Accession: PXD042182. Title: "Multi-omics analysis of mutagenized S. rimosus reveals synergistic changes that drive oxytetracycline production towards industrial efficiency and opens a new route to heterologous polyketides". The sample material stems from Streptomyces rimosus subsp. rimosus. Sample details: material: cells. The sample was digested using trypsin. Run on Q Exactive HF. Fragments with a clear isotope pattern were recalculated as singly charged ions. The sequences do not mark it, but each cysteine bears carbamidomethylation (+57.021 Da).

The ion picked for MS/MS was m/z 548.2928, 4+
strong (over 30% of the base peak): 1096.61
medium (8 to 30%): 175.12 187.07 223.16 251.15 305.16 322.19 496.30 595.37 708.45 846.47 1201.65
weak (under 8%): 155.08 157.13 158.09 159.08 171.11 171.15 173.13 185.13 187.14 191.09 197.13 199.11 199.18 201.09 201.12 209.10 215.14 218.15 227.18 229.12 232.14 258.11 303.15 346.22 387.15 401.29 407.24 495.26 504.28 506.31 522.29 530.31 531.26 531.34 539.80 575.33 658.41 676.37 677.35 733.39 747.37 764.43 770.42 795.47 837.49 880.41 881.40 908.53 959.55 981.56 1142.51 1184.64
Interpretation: no confident match